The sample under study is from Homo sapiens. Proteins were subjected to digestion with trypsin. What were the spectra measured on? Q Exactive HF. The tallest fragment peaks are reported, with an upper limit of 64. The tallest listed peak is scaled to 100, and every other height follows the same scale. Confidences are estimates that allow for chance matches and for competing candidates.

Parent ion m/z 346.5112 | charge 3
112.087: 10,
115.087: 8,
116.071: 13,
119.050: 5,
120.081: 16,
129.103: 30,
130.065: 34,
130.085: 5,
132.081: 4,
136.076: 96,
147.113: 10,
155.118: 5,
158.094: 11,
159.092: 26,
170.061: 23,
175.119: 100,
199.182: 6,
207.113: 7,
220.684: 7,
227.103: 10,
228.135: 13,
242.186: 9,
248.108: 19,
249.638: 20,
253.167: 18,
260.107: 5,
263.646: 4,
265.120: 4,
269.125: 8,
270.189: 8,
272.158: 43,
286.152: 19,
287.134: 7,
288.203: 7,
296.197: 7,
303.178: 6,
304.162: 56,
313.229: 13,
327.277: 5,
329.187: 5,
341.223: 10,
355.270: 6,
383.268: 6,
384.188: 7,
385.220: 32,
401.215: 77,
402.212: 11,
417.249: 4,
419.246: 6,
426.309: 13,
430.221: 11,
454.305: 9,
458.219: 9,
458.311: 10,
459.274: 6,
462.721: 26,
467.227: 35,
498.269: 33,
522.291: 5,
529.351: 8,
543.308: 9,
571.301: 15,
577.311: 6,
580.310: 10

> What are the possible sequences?
IRDWYQ(+0.98)R
Match confidence: 0.99

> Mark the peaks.
175.119 y1; 136.076 imm. Y; 304.162 y2; 467.227 y3; 385.220 b3; 462.721 y6^2; 159.092 imm. W; 286.152 b4^2; 253.167 b2-NH3; 571.301 b4; 158.094 y1-NH3; 112.087 imm. R-NH3; 458.219 int(RDW); 543.308 a4; 287.134 y2-NH3

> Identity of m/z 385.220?
The peak at m/z 385.220 belongs to b3, i.e. the first 3 residues (IRD), charge 1+.